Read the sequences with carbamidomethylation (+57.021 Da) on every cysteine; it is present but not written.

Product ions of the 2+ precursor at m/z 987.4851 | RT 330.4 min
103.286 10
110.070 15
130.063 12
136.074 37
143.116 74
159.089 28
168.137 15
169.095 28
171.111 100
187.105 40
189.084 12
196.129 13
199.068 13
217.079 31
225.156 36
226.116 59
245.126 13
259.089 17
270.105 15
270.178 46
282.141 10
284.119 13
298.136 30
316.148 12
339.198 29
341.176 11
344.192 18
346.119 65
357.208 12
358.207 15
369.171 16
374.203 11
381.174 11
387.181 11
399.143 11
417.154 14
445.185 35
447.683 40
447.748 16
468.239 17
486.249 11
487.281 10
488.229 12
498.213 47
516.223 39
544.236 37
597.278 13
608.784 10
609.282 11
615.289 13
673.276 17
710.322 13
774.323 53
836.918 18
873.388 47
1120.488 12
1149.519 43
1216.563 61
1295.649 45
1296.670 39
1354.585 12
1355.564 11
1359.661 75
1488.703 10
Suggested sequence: AVVSEEPIYIVTEYM(ox)SK
ID confidence: confident
Modifications: oxidation on M15
Molecular formula: C89H140N18O30S
Calculated monoisotopic mass: 1972.9703 Da
Precursor error: -7.4 ppm
Intensity explained: 47%
Bond coverage: 10 of 16
Source protein: Proto-oncogene tyrosine-protein kinase Src (SRC, P12931)
Position in protein: 330-346
Species: Homo sapiens
Observed mass: 1972.956 Da
Order not shown by the fragments: A1-V2, P7-I10, M15-K17
Labelled peaks:
- imm. Y, 136.074
- a2, 143.116
- b2, 171.111
- b3, 270.178
- int(VSE-H2O), 298.136
- int(VSE), 316.148
- b4-H2O, 339.198
- int(SEE), 346.119
- b4, 357.208
- int(PIY), 374.203
- y3, 381.174
- int(VSEE), 445.185
- b5-H2O, 468.239
- b5, 486.249
- int(PIYI), 487.281
- y4, 544.236
- b6-H2O, 597.278
- y5-CH4SO, 609.282
- b6, 615.289
- y5, 673.276
- y6-CH4SO, 710.322
- y6, 774.323
- y7, 873.388
- y11, 1359.661
- y12, 1488.703

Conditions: Organism of origin: Homo sapiens. Sample details: extract: multidrug inhibitor bead kinase enrichment; method: 2 m monolithic silica-C18 column, Q Exactive. MS2 fragmentation method: HCD.